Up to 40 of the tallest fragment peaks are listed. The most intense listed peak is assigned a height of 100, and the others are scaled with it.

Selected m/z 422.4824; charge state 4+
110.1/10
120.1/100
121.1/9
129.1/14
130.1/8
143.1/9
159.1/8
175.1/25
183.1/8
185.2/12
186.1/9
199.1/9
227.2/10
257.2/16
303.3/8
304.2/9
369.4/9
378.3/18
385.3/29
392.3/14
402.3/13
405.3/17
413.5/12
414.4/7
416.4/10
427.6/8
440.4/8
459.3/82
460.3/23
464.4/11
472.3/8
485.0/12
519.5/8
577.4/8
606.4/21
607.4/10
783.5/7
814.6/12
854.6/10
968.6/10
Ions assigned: {"immonium H": 110.1, "immonium F": 120.1, "y1": 175.1, "y2-NH3": 257.2, "a3 or y4-NH3": 385.3, "b7(2+)": 392.3, "y4": 402.3, "b8(2+)": 427.6, "y5": 459.3, "y5+i": 460.3, "b9(2+)": 485.0, "y6": 606.4, "y6+i": 607.4, "b7": 783.5, "b8": 854.6, "b9": 968.6}
Best candidate: HKFDLAAANIFGGAVR
Posterior probability: 99%
Molecular formula: C77H119N23O20
Theoretical neutral mass: 1685.9002 Da
Error: +0.2 ppm
Share of listed intensity explained: 62%
Bonds covered: 7 of 15
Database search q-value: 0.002
Taxon: Toxoplasma gondii
Order taken from the database: H1-A7, G13-V15

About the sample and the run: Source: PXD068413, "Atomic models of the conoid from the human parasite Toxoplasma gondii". The sample was sourced from Toxoplasma gondii. Protease: trypsin. Instrument | Orbitrap Eclipse. Expect fragment mass errors of up to 0.5 m/z.